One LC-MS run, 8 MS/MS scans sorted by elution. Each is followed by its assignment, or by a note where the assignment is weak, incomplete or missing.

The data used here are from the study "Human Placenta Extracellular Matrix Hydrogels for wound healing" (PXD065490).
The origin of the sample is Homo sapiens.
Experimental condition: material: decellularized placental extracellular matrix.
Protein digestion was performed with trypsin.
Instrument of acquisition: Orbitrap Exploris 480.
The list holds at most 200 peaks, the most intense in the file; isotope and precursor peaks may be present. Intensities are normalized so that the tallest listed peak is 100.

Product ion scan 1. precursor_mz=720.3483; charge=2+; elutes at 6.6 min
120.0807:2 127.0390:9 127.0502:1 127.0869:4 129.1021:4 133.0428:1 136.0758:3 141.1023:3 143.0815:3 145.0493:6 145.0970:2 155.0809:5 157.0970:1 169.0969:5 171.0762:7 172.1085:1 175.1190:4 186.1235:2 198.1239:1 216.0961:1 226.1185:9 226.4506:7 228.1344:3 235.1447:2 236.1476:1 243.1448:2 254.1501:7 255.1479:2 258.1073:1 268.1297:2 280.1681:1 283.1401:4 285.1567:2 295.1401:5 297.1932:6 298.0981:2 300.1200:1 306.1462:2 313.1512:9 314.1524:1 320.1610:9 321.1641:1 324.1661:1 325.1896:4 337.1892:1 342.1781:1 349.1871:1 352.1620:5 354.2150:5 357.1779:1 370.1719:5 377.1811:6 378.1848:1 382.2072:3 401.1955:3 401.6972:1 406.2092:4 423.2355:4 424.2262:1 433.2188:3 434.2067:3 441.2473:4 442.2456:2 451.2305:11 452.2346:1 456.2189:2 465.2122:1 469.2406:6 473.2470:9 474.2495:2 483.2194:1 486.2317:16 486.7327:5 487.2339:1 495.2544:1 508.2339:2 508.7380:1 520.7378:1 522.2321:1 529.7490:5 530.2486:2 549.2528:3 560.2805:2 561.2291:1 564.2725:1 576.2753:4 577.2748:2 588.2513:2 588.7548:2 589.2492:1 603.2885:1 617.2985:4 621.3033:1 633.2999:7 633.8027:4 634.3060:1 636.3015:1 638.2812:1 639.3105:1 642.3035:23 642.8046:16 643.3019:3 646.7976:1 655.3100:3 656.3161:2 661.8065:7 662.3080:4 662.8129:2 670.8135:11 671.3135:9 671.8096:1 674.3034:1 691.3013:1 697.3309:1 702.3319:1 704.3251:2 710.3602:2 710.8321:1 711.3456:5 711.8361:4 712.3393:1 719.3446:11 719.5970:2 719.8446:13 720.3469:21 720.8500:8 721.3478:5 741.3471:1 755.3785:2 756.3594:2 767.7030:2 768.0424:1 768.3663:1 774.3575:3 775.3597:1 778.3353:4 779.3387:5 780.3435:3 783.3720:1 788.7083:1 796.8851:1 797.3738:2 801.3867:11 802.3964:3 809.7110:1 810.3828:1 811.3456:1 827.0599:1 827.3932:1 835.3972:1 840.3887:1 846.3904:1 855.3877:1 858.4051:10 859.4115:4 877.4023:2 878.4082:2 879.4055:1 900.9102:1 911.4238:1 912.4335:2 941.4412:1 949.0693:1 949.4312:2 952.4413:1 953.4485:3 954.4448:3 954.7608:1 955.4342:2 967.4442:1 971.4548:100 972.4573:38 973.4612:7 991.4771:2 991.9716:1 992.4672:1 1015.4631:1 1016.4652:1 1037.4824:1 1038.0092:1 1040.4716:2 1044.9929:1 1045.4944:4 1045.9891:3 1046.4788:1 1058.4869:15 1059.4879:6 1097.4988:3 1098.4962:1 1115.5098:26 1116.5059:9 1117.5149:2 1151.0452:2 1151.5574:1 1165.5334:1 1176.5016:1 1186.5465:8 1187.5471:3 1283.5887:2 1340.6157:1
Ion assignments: y_13^2 642.30 | precursor^2 13C2 720.35 | y_13^2 13C 642.80 | precursor^2 13C 719.84 | precursor^2 719.34 | y_8 801.39 | y_9 858.41 | precursor^2 13C3 720.85 | y_6 633.30 | b_2 155.08 | y_5 576.28 | y_1 175.12 | y_9 13C 859.41 | a_2 127.09 | y_13^2 13C2 643.30 | y_8^2 401.20 | y_8 13C 802.40 | y_5 13C 577.27 | y_7 704.33 | y_13 1283.59 | b_11 991.48 | y_10-H2O 955.43 | precursor-NH3^2 710.83 | y_8^2 13C 401.70 | y_8-H2O 783.37 | y_9-H2O 840.39 | y_6 13C 634.31
Call: GPRGPDGPAGEQGSR via the M+2 peak
Confidence in the match: moderate

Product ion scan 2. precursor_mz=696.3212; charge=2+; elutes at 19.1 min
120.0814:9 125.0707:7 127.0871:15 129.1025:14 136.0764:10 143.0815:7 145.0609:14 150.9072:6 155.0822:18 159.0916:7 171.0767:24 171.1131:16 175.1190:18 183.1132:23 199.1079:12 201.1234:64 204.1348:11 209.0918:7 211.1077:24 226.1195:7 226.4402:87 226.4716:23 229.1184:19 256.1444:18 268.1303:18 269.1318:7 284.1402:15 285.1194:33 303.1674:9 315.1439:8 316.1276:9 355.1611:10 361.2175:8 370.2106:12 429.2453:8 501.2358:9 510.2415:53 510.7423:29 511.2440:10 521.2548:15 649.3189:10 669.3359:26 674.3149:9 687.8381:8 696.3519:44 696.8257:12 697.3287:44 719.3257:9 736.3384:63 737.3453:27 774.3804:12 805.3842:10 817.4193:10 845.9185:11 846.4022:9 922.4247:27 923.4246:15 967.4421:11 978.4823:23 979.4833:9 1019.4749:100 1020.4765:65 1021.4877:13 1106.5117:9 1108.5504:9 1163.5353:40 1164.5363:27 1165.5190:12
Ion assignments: y_8 1019.47 | y_8 13C 1020.48 | a_2 201.12 | y_6 736.34 | y_8^2 510.24 | y_10 1163.54 | y_8^2 13C 510.74 | y_7 922.42 | y_10 13C 1164.54 | y_6 13C 737.35 | b_2-H2O 211.11 | b_2 229.12 | int PW-CO 256.14 | b_3-H2O 268.13 | y_1 175.12 | int PW 284.14 | y_7 13C 923.42 | y_4 521.25 | int GS 145.06 | y_8 13C2 1021.49 | y_5 649.32 | y_8^2 13C2 511.24 | b_4-H2O 355.16 | y_9 1106.51 | y_8-H2O^2 501.24 | y_6-NH3 719.33 | y_3 361.22 | b_3-H2O 13C 269.13 | imm W 159.09
Call: EVGSPWSQC[Carbamidomethyl]SVR
Confidence in the match: very high
Formula: C58H90N18O20S; Mass error: -1.5 ppm; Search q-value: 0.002; Source protein: ADAMTS-like protein 4 (ADAMTSL4, Q6UY14); Position in protein: 787-798; Species: Homo sapiens

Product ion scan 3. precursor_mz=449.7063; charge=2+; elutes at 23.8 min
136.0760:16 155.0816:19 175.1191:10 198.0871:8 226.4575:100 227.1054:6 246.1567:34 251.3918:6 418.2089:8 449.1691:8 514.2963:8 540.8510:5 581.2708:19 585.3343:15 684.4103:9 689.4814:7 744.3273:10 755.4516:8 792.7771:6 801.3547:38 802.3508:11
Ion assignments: y_7 801.35 | y_2 246.16 | b_2 155.08 | y_5 581.27 | imm Y 136.08 | y_7 13C 802.35 | y_1 175.12 | y_6 744.33 | y_4 418.21
Call: PGYYGDAR
Confidence in the match: very high
Formula: C40H55N11O13; Mass error: -0.0 ppm; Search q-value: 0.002; Source protein: Laminin subunit alpha-4 (LAMA4, Q16363); Position in protein: 226-233; Species: Homo sapiens

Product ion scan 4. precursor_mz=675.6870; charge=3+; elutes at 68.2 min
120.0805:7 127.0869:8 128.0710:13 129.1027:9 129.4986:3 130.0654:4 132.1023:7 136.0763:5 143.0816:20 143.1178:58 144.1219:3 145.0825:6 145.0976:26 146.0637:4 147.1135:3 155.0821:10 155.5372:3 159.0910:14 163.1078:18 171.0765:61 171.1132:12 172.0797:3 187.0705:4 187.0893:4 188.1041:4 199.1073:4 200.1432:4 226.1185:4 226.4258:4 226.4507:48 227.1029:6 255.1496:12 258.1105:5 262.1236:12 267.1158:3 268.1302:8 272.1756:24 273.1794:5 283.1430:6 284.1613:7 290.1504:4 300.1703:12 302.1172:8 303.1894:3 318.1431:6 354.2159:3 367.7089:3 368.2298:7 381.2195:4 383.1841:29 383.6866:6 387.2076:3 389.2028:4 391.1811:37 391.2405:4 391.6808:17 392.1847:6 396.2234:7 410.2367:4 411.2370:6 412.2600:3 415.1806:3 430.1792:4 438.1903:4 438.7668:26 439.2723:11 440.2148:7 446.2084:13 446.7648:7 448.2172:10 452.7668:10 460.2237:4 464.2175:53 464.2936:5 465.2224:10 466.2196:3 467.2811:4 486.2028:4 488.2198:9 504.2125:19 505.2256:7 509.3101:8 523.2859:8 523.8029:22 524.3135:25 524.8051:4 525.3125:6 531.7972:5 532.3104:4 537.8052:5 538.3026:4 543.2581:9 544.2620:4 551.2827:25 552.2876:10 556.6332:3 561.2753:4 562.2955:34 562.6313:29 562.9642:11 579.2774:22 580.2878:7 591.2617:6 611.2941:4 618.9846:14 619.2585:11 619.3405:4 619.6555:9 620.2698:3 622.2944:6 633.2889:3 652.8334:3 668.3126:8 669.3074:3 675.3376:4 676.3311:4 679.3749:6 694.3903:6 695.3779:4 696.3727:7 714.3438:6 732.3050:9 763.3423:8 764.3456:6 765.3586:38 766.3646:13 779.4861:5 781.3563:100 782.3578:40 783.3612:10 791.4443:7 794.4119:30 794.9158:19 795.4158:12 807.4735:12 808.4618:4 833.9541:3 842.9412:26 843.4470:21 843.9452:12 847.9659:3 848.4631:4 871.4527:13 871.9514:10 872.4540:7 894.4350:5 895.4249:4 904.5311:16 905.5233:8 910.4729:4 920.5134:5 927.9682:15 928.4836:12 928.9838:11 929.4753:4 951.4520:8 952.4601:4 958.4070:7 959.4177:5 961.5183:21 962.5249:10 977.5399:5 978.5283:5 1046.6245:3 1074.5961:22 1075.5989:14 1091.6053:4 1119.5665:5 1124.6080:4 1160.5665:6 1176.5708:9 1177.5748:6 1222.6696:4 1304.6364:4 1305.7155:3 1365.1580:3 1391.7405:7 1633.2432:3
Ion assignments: y_7 781.36 | a_2 143.12 | y_4 464.22 | y_7 13C 782.36 | y_7^2 391.18 | y_16^2 794.41 | y_17^2 842.94 | b_6 551.28 | b_12 1074.60 | y_17^2 13C 843.45 | y_16^2 13C 794.92 | y_7^2 13C 391.68 | y_19^2 927.97 | y_19^3 618.98 | b_12 13C 1075.60 | y_18^2 871.45 | y_4-H2O 446.21 | b_2 171.11 | y_17^2 13C2 843.95 | y_16^2 13C2 795.42 | y_18^2 13C 871.95 | y_7 13C2 783.36 | b_6 13C 552.29 | y_4 13C 465.22 | y_12 1176.57 | y_1-H2O 129.10 | int PP[Oxidation]GIK 509.31 | y_6 668.31 | a_6 523.29 | int P[Oxidation]GP 268.13 | y_9 951.45 | y_18^2 13C2 872.45 | b_3 284.16 | imm F 120.08 | int P[Oxidation]GF 318.14 | b_15^2 679.37 | int GPAG 283.14 | y_7^2 13C2 392.18 | y_12 13C 1177.57 | y_8 894.44 | b_12^2 537.81 | y_9 13C 952.46 | int GPA 226.12 | b_12^2 13C 538.30 | y_5 611.29 | a_2 13C 144.12 | y_1 147.11 | y_13^2 652.83 | int KGPA 354.22
Call: GLP[Oxidation]GPP[Oxidation]GIKGPAGIP[Oxidation]GFP[Oxidation]GM[Oxidation]K
Confidence in the match: moderate

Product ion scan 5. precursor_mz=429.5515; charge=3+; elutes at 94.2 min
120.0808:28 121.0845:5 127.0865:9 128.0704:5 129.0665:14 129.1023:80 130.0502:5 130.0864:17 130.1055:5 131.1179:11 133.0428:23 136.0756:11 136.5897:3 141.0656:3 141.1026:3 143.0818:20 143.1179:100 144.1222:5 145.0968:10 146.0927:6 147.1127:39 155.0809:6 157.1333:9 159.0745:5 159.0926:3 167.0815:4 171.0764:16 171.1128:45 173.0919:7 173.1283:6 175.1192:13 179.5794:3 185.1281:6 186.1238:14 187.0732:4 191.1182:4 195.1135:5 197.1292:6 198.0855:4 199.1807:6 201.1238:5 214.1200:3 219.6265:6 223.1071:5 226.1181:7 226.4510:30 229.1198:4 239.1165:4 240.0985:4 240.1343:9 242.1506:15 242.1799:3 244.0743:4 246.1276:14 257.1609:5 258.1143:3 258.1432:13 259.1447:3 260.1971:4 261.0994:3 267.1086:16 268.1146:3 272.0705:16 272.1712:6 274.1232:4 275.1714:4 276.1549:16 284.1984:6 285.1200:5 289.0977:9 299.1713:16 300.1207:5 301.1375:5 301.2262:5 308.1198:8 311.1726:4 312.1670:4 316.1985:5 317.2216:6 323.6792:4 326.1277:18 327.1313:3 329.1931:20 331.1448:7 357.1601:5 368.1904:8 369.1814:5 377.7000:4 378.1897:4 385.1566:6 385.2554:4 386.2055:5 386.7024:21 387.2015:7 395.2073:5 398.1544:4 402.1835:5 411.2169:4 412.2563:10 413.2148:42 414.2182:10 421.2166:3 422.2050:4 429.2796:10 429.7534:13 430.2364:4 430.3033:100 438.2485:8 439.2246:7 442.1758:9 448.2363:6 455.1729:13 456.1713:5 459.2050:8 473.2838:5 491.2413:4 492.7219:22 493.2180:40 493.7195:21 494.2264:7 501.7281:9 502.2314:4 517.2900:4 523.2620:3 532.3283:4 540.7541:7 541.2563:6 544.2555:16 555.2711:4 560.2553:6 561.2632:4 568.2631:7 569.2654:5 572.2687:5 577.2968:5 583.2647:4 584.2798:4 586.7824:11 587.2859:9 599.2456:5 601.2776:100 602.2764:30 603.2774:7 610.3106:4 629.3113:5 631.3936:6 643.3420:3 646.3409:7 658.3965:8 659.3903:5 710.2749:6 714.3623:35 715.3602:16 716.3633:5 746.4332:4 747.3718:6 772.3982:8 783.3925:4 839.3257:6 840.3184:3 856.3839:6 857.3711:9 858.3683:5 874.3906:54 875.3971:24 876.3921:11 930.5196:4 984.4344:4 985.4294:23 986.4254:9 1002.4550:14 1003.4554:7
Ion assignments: a_2 143.12 | y_5 601.28 | y_1-H2O 129.10 | y_7 874.39 | b_2 171.11 | y_3 413.21 | y_8-NH3^2 493.22 | y_1 147.11 | y_6 714.36 | y_5 13C 602.28 | y_7 13C 875.40 | y_8-NH3 985.43 | imm C(cam) 133.04 | y_8-H2O^2 492.72 | y_8-NH3^2 13C 493.72 | int GMH 326.13 | y_1-NH3 130.09 | int GLQ 299.17 | y_6 13C 715.36 | y_4 544.26 | y_2 276.15 | int HE 267.11 | int LQ 242.15 | y_8 1002.46 | int C[Carbamidomethyl]I-CO 246.13 | y_2-H2O 258.14 | int GMHE 455.17 | y_10^2 586.78 | y_3 13C 414.22 | b_4 412.26 | y_8-NH3 13C 986.43 | y_8^2 501.73 | y_10^2 13C 587.29 | int QC[Carbamidomethyl] 289.10 | y_7-NH3 857.37 | int GLQC[Carbamidomethyl] 459.21 | int C[Carbamidomethyl]IG 331.14 | y_5 13C2 603.28 | y_8 13C 1003.46 | y_7-H2O 856.38 | b_3 284.20 | y_6 13C2 716.36 | y_7-NH3 13C 858.37 | a_2 13C 144.12 | y_3-H2O 395.21 | int LQC[Carbamidomethyl] 402.18 | y_1-H2O 13C 130.11 | y_8-H2O 984.43 | int C[Carbamidomethyl]I 274.12 | y_5-H2O 583.26 | y_8^2 13C 502.23 | int HE-CO 239.12 | int GMH 13C 327.13 | y_2-H2O 13C 259.14 | int QC[Carbamidomethyl]-CO 261.10 | int HE 13C 268.11
Call: LGLQC[Carbamidomethyl]IGMHEK via the M+1 peak
Confidence in the match: very high
Formula: C54H92N16O16S2; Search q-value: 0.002; Source protein: Aromatase (CYP19A1, P11511); Position in protein: 120-130; Species: Homo sapiens

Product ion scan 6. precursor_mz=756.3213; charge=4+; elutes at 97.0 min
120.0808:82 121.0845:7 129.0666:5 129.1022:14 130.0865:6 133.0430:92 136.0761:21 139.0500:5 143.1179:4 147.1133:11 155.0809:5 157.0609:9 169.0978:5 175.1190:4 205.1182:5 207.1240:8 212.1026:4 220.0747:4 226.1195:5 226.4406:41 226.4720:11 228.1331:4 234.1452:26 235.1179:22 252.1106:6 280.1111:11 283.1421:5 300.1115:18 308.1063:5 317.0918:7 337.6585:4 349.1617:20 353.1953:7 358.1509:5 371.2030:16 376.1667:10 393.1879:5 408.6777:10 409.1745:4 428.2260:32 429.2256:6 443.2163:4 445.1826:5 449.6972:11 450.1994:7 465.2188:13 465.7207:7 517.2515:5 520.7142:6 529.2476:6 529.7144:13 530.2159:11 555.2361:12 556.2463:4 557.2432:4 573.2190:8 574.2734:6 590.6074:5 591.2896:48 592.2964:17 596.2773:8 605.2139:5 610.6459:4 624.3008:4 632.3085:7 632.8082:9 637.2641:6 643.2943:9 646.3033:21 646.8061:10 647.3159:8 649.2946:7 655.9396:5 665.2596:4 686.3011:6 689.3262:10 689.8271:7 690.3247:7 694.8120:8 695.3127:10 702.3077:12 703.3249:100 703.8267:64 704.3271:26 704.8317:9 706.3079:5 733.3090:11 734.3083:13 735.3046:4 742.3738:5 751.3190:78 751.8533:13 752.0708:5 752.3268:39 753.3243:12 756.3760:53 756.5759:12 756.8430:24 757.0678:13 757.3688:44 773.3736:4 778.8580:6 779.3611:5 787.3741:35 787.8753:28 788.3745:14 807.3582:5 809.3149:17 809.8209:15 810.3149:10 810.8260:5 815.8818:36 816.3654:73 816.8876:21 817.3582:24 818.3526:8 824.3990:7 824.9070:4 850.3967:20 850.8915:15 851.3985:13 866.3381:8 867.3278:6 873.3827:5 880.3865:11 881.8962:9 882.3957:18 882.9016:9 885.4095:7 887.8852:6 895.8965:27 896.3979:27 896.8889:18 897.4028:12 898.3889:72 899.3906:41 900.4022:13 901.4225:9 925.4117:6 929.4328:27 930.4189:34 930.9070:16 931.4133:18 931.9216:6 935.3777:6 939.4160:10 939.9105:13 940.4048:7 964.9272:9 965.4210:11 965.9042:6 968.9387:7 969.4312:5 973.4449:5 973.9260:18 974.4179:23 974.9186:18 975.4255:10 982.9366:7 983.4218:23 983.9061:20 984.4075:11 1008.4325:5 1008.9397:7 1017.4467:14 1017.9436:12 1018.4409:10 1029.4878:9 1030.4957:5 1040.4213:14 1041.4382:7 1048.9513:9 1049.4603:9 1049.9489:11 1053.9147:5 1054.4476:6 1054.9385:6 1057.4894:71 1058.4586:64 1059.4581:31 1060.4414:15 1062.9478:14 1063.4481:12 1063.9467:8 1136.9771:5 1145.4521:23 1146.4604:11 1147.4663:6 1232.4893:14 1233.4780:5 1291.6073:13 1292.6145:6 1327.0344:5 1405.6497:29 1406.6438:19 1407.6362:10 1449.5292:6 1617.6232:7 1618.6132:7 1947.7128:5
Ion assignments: b_12^2 703.32 | imm C(cam) 133.04 | imm F 120.08 | y_6 751.32 | y_7 898.39 | b_9 1057.49 | b_12^2 13C 703.83 | y_5 591.29 | y_7 13C 899.39 | y_6 13C 752.33 | b_15^2 815.88 | b_14^2 787.37 | b_17-H2O^2 930.42 | y_4 428.23 | b_12 1405.65 | b_14^2 13C 787.88 | b_16^2 895.90 | b_8 929.43 | b_16^2 13C 896.40 | b_12^2 13C2 704.33 | y_2 234.15 | y_9 1145.45 | int PH 235.12 | imm Y 136.08 | b_11^2 646.30 | int PHN 349.16 | b_12 13C 1406.64 | b_17-NH3^2 13C 931.41 | b_18-H2O^2 973.93 | b_2 300.11 | y_5 13C 592.30 | y_14^2 809.31 | b_17-NH3^2 930.91 | y_3 371.20 | y_14^2 13C 809.82 | b_19^2 1062.95 | y_8-H2O 1040.42 | y_1-H2O 129.10 | y_10 1232.49 | b_14^2 13C2 788.37 | b_8^2 465.22 | y_8^2 529.71 | b_13^2 751.85 | b_11 1291.61 | b_17^2 13C 939.91 | y_6 13C2 753.32 | b_6 702.31 | b_5 555.24 | b_19^2 13C 1063.45 | y_9 13C 1146.46 | y_8^2 13C 530.22 | y_7^2 449.70 | y_1 147.11 | int C[Carbamidomethyl]F-CO 280.11 | y_7-H2O 880.39 | y_6-H2O 733.31 | b_11^2 13C 646.81 | b_17^2 939.42 | b_7^2 408.68 | b_12 13C2 1407.64 | y_6^2 376.17 | b_12-NH3^2 13C 695.31 | b_12^2 13C3 704.83 | b_12-NH3^2 694.81 | int PH-CO 207.12 | b_19^2 13C2 1063.95 | y_15^2 866.34 | y_14 1617.62 | y_7^2 13C 450.20 | b_18^2 982.94 | y_3-H2O 353.20 | b_8^2 13C 465.72 | imm F 13C 121.08 | b_17^2 13C2 940.40 | y_14 13C 1618.61 | y_1-NH3 130.09 | y_4 13C 429.23 | y_9 13C2 1147.47 | b_17-NH3^2 13C2 931.92 | y_12 1449.53 | y_8-H2O^2 520.71 | b_9^2 529.25 | b_14-NH3^2 778.86 | b_11 13C 1292.61 | int HN 252.11 | int PHNPAG 574.27 | b_14-NH3^2 13C 779.36 | int PHNPA 517.25 | b_15-NH3^2 807.36 | int NPA 283.14 | y_17^3 655.94 | precursor-NH3^4 752.07 | int PA 169.10 | int QP 226.12 | int YGH 358.15 | int AG 129.07 | int YGHS 445.18 | int PG 155.08 | int C[Carbamidomethyl]F 308.11 | int NL 228.13 | int NP 212.10
Call: C[Pyro-carbamidomethyl]RPGTFNLQPHNPAGC[Carbamidomethyl]SSC[Carbamidomethyl]FC[Carbamidomethyl]YGHSK
Confidence in the match: moderate

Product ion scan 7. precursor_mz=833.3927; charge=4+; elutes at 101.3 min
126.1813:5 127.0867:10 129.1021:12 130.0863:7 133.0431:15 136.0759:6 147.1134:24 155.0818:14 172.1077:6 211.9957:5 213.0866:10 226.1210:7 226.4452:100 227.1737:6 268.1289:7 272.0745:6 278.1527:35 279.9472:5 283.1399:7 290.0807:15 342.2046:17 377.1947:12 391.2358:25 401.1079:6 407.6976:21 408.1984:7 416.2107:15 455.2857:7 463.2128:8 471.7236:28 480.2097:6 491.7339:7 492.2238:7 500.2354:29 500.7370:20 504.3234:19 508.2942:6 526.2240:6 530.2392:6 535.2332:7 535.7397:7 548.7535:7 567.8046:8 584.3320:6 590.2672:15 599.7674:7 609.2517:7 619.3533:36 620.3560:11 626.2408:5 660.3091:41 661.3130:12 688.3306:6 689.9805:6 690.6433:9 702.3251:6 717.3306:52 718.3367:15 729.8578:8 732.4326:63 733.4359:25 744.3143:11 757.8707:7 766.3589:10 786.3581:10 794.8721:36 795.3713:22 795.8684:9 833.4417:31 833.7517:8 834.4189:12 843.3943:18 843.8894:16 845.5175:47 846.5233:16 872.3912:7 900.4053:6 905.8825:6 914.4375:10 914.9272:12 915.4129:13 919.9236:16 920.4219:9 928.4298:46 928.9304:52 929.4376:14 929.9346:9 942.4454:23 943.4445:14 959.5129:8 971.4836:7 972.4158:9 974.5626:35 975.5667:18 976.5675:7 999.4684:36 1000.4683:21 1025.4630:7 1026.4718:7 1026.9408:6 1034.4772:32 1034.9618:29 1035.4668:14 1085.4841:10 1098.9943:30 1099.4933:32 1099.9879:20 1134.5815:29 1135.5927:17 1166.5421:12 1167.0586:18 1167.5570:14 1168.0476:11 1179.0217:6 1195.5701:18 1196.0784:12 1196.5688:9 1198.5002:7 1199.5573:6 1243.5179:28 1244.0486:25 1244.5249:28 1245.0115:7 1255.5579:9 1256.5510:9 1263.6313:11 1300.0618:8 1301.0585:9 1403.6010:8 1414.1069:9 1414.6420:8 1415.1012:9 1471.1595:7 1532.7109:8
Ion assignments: y_6 732.43 | b_7 717.33 | b_19^2 13C 928.93 | y_7 845.52 | b_19^2 928.43 | b_6 660.31 | b_16^2 794.87 | y_5 619.35 | b_10 999.47 | y_2 278.15 | y_8 974.56 | b_22^2 13C 1099.49 | b_21^2 1034.48 | b_22^2 1098.99 | y_9 1134.58 | b_10^2 500.24 | b_9^2 471.72 | b_24^2 1243.52 | y_3 391.24 | y_6 13C 733.44 | y_1 147.11 | b_9 942.45 | b_16^2 13C 795.37 | b_10 13C 1000.47 | b_8^2 407.70 | b_22^2 13C2 1099.99 | b_10^2 13C 500.74 | y_4 504.32 | y_8 13C 975.57 | b_17^2 843.39 | int ILD 342.20 | y_9 13C 1135.59 | b_17^2 13C 843.89 | y_7 13C 846.52 | b_19-NH3^2 919.92 | int EC[Carbamidomethyl] 290.08 | imm C(cam) 133.04 | b_4-H2O 416.21 | int PP[Oxidation]GHQG 590.27 | b_7 13C 718.34 | b_19^2 13C2 929.44 | int GP 155.08 | b_9 13C 943.44 | b_3 377.19 | b_6 13C 661.31 | y_21^2 1166.54 | y_1-H2O 129.10 | y_5 13C 620.36 | y_10 1263.63 | b_15^2 766.36 | b_16-NH3^2 786.36 | int GP-CO 127.09 | int PD 213.09 | b_19-NH3^2 13C 920.42 | b_19^2 13C3 929.93 | b_27^2 1414.11 | b_16^2 13C2 795.87 | b_9-NH3^2 463.21 | y_12-NH3^2 729.86 | y_13 1532.71 | y_9^2 567.80 | b_25^2 1300.06 | int GPQ 283.14 | int PQ 226.12 | int PP[Oxidation]GPDE 609.25 | int ILDI 455.29 | y_13-H2O^2 757.87 | y_1-NH3 130.09 | b_11^2 548.75 | int GPP[Oxidation] 268.13 | y_8 13C2 976.57 | b_21-H2O^2 1025.46 | b_8^2 13C 408.20 | b_14^2 702.33 | int PP[Oxidation]GPD 480.21 | b_23^2 1179.02 | int IL 227.17 | b_16^3 530.24 | imm Y 136.08 | b_21^3 689.98
Call: GYRGPEGPQGPP[Oxidation]GHQGPP[Oxidation]GPDEC[Carbamidomethyl]EILDIIMK
Confidence in the match: moderate

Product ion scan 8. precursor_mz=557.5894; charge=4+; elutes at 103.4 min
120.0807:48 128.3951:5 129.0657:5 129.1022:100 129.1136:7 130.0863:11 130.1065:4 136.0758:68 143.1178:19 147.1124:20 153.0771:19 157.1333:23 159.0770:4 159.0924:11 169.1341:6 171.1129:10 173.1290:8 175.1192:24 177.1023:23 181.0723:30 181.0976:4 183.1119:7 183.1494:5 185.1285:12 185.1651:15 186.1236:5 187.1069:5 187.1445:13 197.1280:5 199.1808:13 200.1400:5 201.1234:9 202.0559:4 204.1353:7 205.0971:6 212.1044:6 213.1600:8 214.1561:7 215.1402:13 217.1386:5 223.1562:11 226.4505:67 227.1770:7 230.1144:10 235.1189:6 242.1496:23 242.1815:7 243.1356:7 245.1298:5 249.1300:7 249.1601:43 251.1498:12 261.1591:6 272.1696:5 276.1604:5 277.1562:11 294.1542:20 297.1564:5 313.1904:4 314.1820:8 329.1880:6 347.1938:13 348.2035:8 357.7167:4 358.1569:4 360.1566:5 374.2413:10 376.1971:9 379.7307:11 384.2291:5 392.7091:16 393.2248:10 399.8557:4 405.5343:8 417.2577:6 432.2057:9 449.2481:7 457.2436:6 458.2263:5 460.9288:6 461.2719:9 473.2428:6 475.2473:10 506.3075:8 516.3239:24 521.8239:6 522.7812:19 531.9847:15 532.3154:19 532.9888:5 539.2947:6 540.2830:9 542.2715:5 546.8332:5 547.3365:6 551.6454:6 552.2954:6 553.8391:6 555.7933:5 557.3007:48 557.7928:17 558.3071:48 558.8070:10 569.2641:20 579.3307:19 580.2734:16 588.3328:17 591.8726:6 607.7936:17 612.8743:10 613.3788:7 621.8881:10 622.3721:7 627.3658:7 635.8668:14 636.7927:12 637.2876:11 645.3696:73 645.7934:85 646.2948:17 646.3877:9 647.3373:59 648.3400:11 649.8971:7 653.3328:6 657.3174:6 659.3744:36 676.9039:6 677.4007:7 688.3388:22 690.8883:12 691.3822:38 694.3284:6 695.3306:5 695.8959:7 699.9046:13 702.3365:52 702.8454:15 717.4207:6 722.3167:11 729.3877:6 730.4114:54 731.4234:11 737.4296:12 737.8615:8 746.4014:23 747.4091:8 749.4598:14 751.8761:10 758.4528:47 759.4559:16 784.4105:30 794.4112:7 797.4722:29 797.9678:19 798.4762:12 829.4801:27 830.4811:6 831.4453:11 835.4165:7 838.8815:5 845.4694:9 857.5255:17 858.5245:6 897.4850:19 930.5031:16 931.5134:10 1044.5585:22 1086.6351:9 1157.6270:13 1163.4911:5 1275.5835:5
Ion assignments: y_5 645.37 | y_6 758.45 | b_1 181.07 | y_14^2 797.47 | y_1 175.12 | y_4 516.32 | b_2 294.15 | y_14^3 13C 532.32 | a_1 153.08 | y_14^2 13C 797.97 | y_7 857.53 | y_6 13C 759.46 | y_14^3 531.98 | y_14^2 13C2 798.48 | y_6^2 379.73 | b_11^2 621.89 | b_11-H2O^2 612.87 | b_3 393.22 | y_9 1086.64 | b_4 506.31 | y_5-H2O^2 314.18 | imm R 129.11 | b_11-H2O^2 13C 613.38 | b_12-NH3^2 677.40 | y_11^2 649.90 | y_5-H2O 627.37 | y_3 417.26 | y_7 13C 858.52 | b_12-H2O^2 676.90 | b_9^2 521.82 | b_6-NH3^2 357.72
Call: [Carbamyl]-HIVLKPPTIVTQVIEVNKR
Confidence in the match: high
Formula: C101H175N29O27; Mass error: +3.3 ppm; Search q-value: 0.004; Source protein: Collagen alpha-3(VI) chain (COL6A3, P12111); Position in protein: 426-444; Species: Homo sapiens